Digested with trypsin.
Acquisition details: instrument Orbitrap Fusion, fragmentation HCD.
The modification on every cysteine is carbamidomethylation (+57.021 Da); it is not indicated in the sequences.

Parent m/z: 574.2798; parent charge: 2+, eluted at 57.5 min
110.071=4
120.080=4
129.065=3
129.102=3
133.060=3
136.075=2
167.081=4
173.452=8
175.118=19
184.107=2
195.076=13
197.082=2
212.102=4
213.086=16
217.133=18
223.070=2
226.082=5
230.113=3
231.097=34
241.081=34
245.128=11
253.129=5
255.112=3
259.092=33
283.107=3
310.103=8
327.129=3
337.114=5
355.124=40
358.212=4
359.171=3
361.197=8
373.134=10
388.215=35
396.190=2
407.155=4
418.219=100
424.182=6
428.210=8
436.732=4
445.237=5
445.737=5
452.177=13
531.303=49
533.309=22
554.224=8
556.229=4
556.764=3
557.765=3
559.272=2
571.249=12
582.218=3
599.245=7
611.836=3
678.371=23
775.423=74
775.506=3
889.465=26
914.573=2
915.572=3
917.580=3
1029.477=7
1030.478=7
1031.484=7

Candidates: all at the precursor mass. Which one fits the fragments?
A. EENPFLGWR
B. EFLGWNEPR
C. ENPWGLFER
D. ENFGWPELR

A fits best.

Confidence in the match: secure, 99%
Peak annotations: {"418.22": "y3", "775.42": "y6", "531.30": "y4", "355.12": "b3-H2O", "388.22": "y6++", "231.10": "a2", "241.08": "b2-H2O", "259.09": "b2", "889.47": "y7", "678.37": "y5", "175.12": "y1", "217.13": "PF-CO internal", "452.18": "b4-H2O", "245.13": "PF internal", "373.13": "b3", "361.20": "y2", "599.25": "b5-H2O", "445.74": "y7++ isotope", "445.24": "y7++", "120.08": "F immonium", "212.10": "NP internal", "358.21": "PFL internal", "359.17": "NPF internal", "184.11": "NP-CO internal"}